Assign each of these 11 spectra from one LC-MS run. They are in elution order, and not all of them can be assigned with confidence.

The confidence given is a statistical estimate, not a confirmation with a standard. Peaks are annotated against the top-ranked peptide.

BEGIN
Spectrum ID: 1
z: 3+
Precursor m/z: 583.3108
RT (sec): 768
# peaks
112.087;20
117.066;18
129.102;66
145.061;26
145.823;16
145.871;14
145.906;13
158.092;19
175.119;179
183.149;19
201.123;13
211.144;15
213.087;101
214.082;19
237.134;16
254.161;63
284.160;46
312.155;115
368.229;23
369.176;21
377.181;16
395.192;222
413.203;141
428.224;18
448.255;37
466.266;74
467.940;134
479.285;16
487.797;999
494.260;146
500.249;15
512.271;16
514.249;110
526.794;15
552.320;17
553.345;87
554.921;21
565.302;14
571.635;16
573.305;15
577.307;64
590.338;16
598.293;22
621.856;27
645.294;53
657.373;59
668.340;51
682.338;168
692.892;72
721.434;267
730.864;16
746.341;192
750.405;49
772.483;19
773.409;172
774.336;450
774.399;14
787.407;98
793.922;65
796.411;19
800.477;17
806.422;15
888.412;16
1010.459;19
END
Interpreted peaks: 175.119 (y1+); 553.345 (y5+); 721.434 (y7+); 487.797 (y9++); 552.320 (y10++); 145.061 (b2+); 645.294 (b7+); 774.336 (b8+); 514.249 (b10++); 598.293 (b12++); 682.338 (b14++); 730.864 (b15++); 787.407 (b16++); 158.092 (y1-NH3+); 368.229 (y3-NH3+); 479.285 (y9-NH3++); 621.856 (y11-NH3++); 657.373 (y12-NH3++); 692.892 (y13-NH3++); 750.405 (y14-NH3++); 793.922 (y15-NH3++); 214.082 (b3-H2O+); 1010.459 (b10-NH3+); 117.066 (a2+); 746.341 (a8+); 577.307 (precursor-H2O+++); 183.149 (internal PI-CO); 211.144 (internal PI); 254.161 (internal PR); 428.224 (internal AARE); 590.338 (internal PRPAPA); 112.087 (R-NH3 immonium)
Likeliest peptide: GSSDAAREPRPAPAPIR - 99%
Cleavages seen: 8 of 16
Termini: one end was not made by the enzyme
Order not fixed by the main ion series: G1-S2, S3-R7, P9-R10, P11-A12, P13-A14

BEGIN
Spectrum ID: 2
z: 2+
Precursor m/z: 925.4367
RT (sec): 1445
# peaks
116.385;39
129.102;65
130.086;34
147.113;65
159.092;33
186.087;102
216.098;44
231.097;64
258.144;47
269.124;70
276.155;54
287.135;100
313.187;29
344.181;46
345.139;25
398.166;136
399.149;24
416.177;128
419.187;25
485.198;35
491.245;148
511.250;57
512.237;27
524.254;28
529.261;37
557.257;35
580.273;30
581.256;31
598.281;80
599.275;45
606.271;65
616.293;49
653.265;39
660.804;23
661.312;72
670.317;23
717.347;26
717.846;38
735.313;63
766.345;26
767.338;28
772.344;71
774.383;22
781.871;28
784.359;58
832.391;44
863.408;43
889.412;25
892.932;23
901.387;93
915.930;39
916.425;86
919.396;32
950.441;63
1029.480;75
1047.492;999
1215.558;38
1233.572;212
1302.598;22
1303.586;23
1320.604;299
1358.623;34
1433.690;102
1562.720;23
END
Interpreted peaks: 147.113 (y1+); 276.155 (y2+); 491.245 (y4+); 606.271 (y5+); 735.313 (y6+); 863.408 (y7+); 950.441 (y8+); 1047.492 (y9+); 524.254 (y9++); 1233.572 (y10+); 1320.604 (y11+); 660.804 (y11++); 1433.690 (y12+); 717.347 (y12++); 1562.720 (y13+); 781.871 (y13++); 832.391 (y14++); 889.412 (y15++); 186.087 (b2+); 287.135 (b3+); 416.177 (b4+); 529.261 (b5+); 616.293 (b6+); 1358.623 (b12+); 129.102 (y1-H2O+); 130.086 (y1-NH3+); 258.144 (y2-H2O+); 1029.480 (y9-H2O+); 1215.558 (y10-H2O+); 1302.598 (y11-H2O+); 1303.586 (y11-NH3+); 269.124 (b3-H2O+); 398.166 (b4-H2O+); 399.149 (b4-NH3+); 511.250 (b5-H2O+); 512.237 (b5-NH3+); 598.281 (b6-H2O+); 784.359 (b7-H2O+); 915.930 (precursor-H2O++); 916.425 (precursor-NH3++); 216.098 (internal NT); 231.097 (internal TE); 313.187 (internal PSK); 344.181 (internal TEL); 345.139 (internal NTE); 557.257 (internal PSKED); 159.092 (W immonium); 717.846 (y12++ isotope)
Likeliest peptide: ANTELSWPSKEDSQEK at M+1 - 99%
Cleavages seen: 14 of 15
Order not fixed by the main ion series: S13-Q14

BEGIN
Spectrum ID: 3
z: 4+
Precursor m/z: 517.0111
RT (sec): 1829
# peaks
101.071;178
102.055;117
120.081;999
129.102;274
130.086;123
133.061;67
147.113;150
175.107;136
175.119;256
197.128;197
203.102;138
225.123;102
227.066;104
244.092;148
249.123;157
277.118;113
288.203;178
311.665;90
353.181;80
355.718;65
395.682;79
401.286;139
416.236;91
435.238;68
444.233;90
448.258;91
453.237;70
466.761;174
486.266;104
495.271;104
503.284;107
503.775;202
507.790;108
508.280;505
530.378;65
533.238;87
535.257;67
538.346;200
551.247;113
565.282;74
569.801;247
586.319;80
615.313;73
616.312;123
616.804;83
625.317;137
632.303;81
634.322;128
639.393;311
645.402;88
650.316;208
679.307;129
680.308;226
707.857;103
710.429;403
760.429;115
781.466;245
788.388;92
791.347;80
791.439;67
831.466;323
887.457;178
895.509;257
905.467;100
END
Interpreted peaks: 175.119 (y1+); 288.203 (y2+); 401.286 (y3+); 538.346 (y4+); 639.393 (y5+); 710.429 (y6+); 355.718 (y6++); 781.466 (y7+); 895.509 (y8+); 448.258 (y8++); 569.801 (y10++); 634.322 (y11++); 707.857 (y12++); 551.247 (b5+); 650.316 (b6+); 503.284 (y9-H2O++); 503.775 (y9-NH3++); 625.317 (y11-H2O++); 533.238 (b5-H2O+); 586.319 (b6-CH4SO+); 632.303 (b6-H2O+); 244.092 (internal DQ); 249.123 (internal FE-CO); 277.118 (internal FE); 101.071 (Q immonium); 102.055 (E immonium); 120.081 (F immonium)
Likeliest peptide: TKM[+15.9949]SSVFEDQNAATHLIR at M+1 - 99%
Cleavages seen: 12 of 17
Order not fixed by the main ion series: T1-S5, D9-Q10

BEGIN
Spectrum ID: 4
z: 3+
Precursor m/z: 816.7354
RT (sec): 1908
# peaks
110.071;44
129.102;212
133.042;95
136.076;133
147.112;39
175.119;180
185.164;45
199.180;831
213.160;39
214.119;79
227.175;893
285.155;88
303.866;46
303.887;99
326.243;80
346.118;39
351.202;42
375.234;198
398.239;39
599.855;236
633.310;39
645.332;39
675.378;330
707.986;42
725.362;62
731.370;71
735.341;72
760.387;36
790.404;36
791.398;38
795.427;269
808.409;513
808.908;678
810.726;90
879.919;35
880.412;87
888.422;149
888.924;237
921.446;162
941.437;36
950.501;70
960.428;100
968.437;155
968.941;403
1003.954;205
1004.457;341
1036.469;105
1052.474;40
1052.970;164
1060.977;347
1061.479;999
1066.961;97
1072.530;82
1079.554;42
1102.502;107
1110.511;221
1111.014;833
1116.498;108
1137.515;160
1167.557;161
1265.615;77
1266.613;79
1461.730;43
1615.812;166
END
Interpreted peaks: 175.119 (y1+); 375.234 (y3+); 675.378 (y6+); 790.404 (y7+); 921.446 (y8+); 1036.469 (y9+); 1137.515 (y10+); 1265.615 (y11+); 633.310 (y11++); 1461.730 (y13+); 731.370 (y13++); 1615.812 (y15+); 808.409 (y15++); 888.422 (y16++); 968.437 (y17++); 1003.954 (y18++); 1060.977 (y19++); 1110.511 (y20++); 227.175 (b2+); 326.243 (b3+); 1052.474 (y19-NH3++); 199.180 (a2+); 185.164 (internal LV-CO); 213.160 (internal LV); 214.119 (internal VN); 285.155 (internal VNA); 346.118 (internal NAC[+57.0215]); 351.202 (internal PGPV); 398.239 (internal LVNA); 133.042 (C(cam) immonium); 808.908 (y15++ isotope); 888.924 (y16++ isotope); 968.941 (y17++ isotope); 1004.457 (y18++ isotope); 1052.970 (y19-NH3++ isotope); 1061.479 (y19++ isotope); 1111.014 (y20++ isotope); 1266.613 (y11+ isotope)
Likeliest peptide: ILVNAC[+57.0215]C[+57.0215]PGPVKTDMDGKDSIR at M+2 - 98%
Cleavages seen: 15 of 21
Order not fixed by the main ion series: P8-G9, P10-V11, G17-D19, S20-I21

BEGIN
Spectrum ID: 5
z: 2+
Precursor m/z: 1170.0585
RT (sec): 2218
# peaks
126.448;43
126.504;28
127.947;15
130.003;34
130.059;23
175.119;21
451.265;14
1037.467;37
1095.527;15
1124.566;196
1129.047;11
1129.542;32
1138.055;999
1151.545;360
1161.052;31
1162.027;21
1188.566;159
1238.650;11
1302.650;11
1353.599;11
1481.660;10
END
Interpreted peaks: 175.119 (y1+); 451.265 (y3+); 1151.545 (y8+); 1353.599 (y10+); 1481.660 (y11+); 1188.566 (b11+); 1037.467 (y7-NH3+); 1124.566 (b11-CH4SO+); 1138.055 (precursor-CH4SO++); 1161.052 (precursor-H2O++)
Likeliest peptide: IREGM[+15.9949]AALQSDPW[+31.9898]QQELYR - 35% or something else - 65%

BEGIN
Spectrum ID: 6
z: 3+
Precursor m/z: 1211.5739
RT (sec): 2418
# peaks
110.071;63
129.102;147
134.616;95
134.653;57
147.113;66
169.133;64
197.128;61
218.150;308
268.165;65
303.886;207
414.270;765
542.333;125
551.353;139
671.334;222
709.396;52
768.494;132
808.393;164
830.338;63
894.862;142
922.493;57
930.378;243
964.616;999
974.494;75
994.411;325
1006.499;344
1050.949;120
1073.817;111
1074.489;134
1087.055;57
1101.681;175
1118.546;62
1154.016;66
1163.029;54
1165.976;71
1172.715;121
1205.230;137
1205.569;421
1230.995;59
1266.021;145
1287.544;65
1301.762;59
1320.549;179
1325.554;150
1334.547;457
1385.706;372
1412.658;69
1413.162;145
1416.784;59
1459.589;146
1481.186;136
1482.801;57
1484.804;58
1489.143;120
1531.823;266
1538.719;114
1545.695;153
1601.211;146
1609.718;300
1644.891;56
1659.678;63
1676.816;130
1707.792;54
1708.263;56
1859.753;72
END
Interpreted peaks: 147.113 (y1+); 218.150 (y2+); 414.270 (y4+); 542.333 (y5+); 768.494 (y7+); 964.616 (y9+); 1101.681 (y10+); 1172.715 (y11+); 1301.762 (y12+); 1416.784 (y13+); 1531.823 (y14+); 1644.891 (y15+); 922.493 (y17++); 1087.055 (y20++); 1412.658 (y26++); 1481.186 (y27++); 671.334 (b7+); 808.393 (b8+); 1287.544 (b12+); 1459.589 (b14+); 1659.678 (b16+); 830.338 (b16++); 894.862 (b17++); 1859.753 (b18+); 930.378 (b18++); 994.411 (b19++); 1050.949 (b20++); 1165.976 (b22++); 1266.021 (b24++); 1334.547 (b25++); 1489.143 (b28++); 1545.695 (b29++); 1609.718 (b30++); 1707.792 (b32++); 129.102 (y1-H2O+); 1325.554 (b25-H2O++); 1601.211 (b30-NH3++); 1205.230 (precursor-H2O+++); 1205.569 (precursor-NH3+++); 169.133 (internal PV-CO); 197.128 (internal PV); 268.165 (internal PVA); 551.353 (internal PVLLQ); 110.071 (H immonium); 1413.162 (y26++ isotope)
Likeliest peptide: GKLEGADHSC[+57.0215]TMGDAEEAQIDDEAHPVLLQPVAK at M+1 - 99%
Cleavages seen: 20 of 33
Order not fixed by the main ion series: G1-D7, S9-M12, G13-D14, A15-E16, P26-V27, P31-V32

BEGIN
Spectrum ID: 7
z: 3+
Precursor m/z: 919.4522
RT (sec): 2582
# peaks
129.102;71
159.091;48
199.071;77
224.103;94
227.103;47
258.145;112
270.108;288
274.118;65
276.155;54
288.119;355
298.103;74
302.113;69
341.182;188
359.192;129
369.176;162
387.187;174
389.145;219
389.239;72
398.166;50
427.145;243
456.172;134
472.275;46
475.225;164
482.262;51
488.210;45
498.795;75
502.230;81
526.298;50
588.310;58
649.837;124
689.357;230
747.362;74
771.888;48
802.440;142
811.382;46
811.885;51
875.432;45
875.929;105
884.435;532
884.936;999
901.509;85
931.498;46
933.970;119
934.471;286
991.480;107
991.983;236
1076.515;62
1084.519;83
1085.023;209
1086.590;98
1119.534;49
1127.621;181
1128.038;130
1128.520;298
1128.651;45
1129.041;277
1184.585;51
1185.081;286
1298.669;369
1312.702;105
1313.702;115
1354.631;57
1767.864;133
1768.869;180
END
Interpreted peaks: 276.155 (y2+); 389.239 (y3+); 526.298 (y4+); 689.357 (y5+); 931.498 (y7+); 1127.621 (y9+); 1312.702 (y12+); 1767.864 (y16+); 884.435 (y16++); 933.970 (y17++); 991.480 (y18++); 1128.038 (y20++); 1184.585 (y21++); 288.119 (b3+); 387.187 (b4+); 129.102 (y1-H2O+); 258.145 (y2-H2O+); 875.432 (y16-H2O++); 875.929 (y16-NH3++); 1119.534 (y20-NH3++); 199.071 (b2-H2O+); 270.108 (b3-H2O+); 369.176 (b4-H2O+); 482.262 (b5-H2O+); 359.192 (a4+); 389.145 (internal SWD); 456.172 (internal PEND); 488.210 (internal SWDV); 502.230 (internal LSWD); 159.091 (W immonium); 884.936 (y16++ isotope); 934.471 (y17++ isotope); 991.983 (y18++ isotope); 1185.081 (y21++ isotope); 1313.702 (y12+ isotope); 1768.869 (y16+ isotope)
Likeliest peptide: ESAVLSWDVPENDGGAPVKNYHIEK at M+2 - 99%
Cleavages seen: 13 of 24
Order not fixed by the main ion series: E1-A3, S6-W7, P10-D13, G14-A16, P17-V18, K19-N20, E24-K25

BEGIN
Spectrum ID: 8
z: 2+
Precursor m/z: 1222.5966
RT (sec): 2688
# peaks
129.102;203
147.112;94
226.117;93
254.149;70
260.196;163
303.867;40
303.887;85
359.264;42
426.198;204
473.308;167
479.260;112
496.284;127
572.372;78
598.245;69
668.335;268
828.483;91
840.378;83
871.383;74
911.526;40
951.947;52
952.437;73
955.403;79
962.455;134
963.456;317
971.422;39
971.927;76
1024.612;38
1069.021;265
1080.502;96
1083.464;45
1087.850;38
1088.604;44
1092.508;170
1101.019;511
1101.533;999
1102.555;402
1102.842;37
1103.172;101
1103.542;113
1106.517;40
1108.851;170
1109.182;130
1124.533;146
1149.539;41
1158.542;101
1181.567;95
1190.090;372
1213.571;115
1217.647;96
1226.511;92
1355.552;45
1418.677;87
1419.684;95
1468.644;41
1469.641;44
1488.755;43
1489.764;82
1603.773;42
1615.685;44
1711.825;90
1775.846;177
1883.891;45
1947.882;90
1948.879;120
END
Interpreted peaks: 147.112 (y1+); 260.196 (y2+); 359.264 (y3+); 473.308 (y4+); 572.372 (y5+); 828.483 (y7+); 1088.604 (y9+); 1217.647 (y10+); 1488.755 (y13+); 1603.773 (y14+); 1775.846 (y16+); 1947.882 (y18+); 1101.019 (y21++); 496.284 (b5+); 668.335 (b7+); 840.378 (b9+); 955.403 (b10+); 1226.511 (b13+); 1355.552 (b14+); 1468.644 (b15+); 1615.685 (b16+); 1092.508 (b21++); 129.102 (y1-H2O+); 911.526 (y8-CH4SO+); 1024.612 (y9-CH4SO+); 1883.891 (y18-CH4SO+); 1069.021 (y21-CH4SO++); 1149.539 (y22-NH3++); 226.117 (b2-NH3+); 479.260 (b5-NH3+); 1083.464 (b21-H2O++); 1190.090 (precursor-CH4SO++); 1213.571 (precursor-NH3++); 254.149 (internal PGV); 426.198 (internal PGVGN[+0.9840]); 1469.641 (b15+ isotope); 1489.764 (y13+ isotope); 1948.879 (y18+ isotope)
Likeliest peptide: KNPGVGN[+0.9840]GDDEAAELM[+15.9949]QQVNVLK at M+1 - 90%
Cleavages seen: 14 of 22
Order not fixed by the main ion series: K1-N2, P3-V5, G6-N7, G8-D9, E11-A13

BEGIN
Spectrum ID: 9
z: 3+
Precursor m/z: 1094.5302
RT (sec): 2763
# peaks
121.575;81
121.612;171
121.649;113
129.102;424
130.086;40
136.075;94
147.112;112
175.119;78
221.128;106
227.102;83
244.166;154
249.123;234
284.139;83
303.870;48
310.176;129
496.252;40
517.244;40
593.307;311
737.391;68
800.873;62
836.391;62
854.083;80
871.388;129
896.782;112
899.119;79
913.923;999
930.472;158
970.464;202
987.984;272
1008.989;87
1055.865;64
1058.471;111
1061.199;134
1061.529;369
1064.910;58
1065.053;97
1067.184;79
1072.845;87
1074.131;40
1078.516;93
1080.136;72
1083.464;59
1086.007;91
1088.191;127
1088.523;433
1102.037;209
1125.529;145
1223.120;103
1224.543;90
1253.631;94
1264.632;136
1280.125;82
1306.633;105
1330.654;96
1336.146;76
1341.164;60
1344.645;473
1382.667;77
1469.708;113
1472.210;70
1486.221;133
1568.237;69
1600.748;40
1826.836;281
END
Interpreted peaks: 147.112 (y1+); 310.176 (y2+); 496.252 (y3+); 593.307 (y4+); 836.391 (y6+); 1078.516 (y8+); 1306.633 (y10+); 1008.989 (y16++); 1264.632 (b11+); 930.472 (b16++); 987.984 (b17++); 1102.037 (b19++); 1280.125 (b22++); 1344.645 (b23++); 1486.221 (b25++); 129.102 (y1-H2O+); 130.086 (y1-NH3+); 1336.146 (b23-NH3++); 1088.191 (precursor-H2O+++); 1088.523 (precursor-NH3+++); 136.075 (Y immonium)
Likeliest peptide: SSILQHERPTDRINPDDIDLENEPWYK at M+1 - 90%
Cleavages seen: 10 of 26
Order not fixed by the main ion series: S1-D11, R12-D16, I18-D19, L20-E21

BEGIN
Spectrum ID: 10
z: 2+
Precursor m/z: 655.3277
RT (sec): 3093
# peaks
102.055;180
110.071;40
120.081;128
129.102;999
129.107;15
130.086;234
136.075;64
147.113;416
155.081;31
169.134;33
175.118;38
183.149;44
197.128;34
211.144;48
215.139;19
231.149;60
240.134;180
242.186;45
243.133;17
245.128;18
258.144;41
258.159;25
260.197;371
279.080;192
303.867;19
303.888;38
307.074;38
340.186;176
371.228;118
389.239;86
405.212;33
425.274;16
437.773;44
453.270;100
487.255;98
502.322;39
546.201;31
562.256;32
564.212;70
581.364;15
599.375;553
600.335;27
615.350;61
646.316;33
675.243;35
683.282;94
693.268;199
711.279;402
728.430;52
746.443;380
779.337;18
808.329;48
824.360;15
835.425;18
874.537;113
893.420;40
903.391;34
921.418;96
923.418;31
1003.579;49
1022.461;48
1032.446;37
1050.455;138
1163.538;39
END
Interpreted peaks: 147.113 (y1+); 260.197 (y2+); 389.239 (y3+); 502.322 (y4+); 599.375 (y5+); 746.443 (y6+); 874.537 (y7+); 437.773 (y7++); 1003.579 (y8+); 307.074 (b2+); 564.212 (b4+); 711.279 (b5+); 808.329 (b6+); 921.418 (b7+); 1050.455 (b8+); 1163.538 (b9+); 129.102 (y1-H2O+); 130.086 (y1-NH3+); 242.186 (y2-H2O+); 371.228 (y3-H2O+); 581.364 (y5-H2O+); 728.430 (y6-H2O+); 546.201 (b4-H2O+); 693.268 (b5-H2O+); 1032.446 (b8-H2O+); 279.080 (a2+); 683.282 (a5+); 893.420 (a7+); 1022.461 (a8+); 646.316 (precursor-H2O++); 183.149 (internal PL-CO); 211.144 (internal PL); 215.139 (internal LE-CO); 240.134 (internal EK-H2O); 243.133 (internal LE); 245.128 (internal FP); 258.144 (internal EK); 340.186 (internal PLE); 405.212 (internal EKF); 453.270 (internal PLEL); 487.255 (internal FPLE); 102.055 (E immonium); 120.081 (F immonium); 136.075 (Y immonium)
Likeliest peptide: C[+39.9949]YEKFPLELK - 75% or something else - 25%

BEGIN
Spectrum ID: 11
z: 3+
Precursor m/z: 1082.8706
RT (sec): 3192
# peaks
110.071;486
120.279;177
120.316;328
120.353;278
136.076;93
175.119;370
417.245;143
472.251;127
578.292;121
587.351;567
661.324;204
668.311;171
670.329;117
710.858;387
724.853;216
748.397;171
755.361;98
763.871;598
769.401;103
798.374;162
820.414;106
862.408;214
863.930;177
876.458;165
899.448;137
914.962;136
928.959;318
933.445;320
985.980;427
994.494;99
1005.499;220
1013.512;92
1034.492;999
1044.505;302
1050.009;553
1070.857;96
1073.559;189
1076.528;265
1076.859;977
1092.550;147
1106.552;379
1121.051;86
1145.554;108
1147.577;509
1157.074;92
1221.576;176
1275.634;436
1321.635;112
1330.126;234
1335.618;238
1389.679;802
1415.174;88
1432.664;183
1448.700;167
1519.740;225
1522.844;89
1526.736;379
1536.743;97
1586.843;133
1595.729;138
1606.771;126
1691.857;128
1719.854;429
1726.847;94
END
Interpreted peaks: 175.119 (y1+); 417.245 (y3+); 587.351 (y5+); 862.408 (y7+); 933.445 (y8+); 1034.492 (y9+); 1147.577 (y10+); 1275.634 (y11+); 1389.679 (y12+); 1526.736 (y13+); 763.871 (y13++); 820.414 (y14++); 1726.847 (y15+); 863.930 (y15++); 899.448 (y16++); 1121.051 (y20++); 472.251 (b4+); 748.397 (b6+); 876.458 (b7+); 1005.499 (b8+); 1221.576 (b10+); 1335.618 (b11+); 668.311 (b11++); 1448.700 (b12+); 724.853 (b12++); 1519.740 (b13+); 1606.771 (b14+); 1719.854 (b15+); 928.959 (b16++); 985.980 (b17++); 1050.009 (b18++); 1106.552 (b19++); 1157.074 (b20++); 1330.126 (b23++); 1415.174 (b25++); 755.361 (y13-NH3++); 1691.857 (a15+); 1076.528 (precursor-H2O+++); 1076.859 (precursor-NH3+++); 110.071 (H immonium); 136.076 (Y immonium)
Likeliest peptide: SIRDYIQESENIASLHNQITAC[+57.0215]DAVLER at M+1 - 99%
Cleavages seen: 19 of 27
Order not fixed by the main ion series: S1-D4, Y5-I6, S9-E10, C22-D23, A24-V25, L26-E27

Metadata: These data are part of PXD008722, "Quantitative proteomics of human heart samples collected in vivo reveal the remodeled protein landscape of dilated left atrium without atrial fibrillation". The biological material was derived from Homo sapiens. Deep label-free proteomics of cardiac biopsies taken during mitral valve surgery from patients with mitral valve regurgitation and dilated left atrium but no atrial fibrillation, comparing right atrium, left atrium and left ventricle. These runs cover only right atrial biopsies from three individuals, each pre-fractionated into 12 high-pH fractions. Recorded for this sample: material: right atrium biopsy; clinical group: mitral valve regurgitation; fraction: 8. Proteins were proteolysed with trypsin. Peptides were fragmented with HCD and the spectra were recorded on Q Exactive.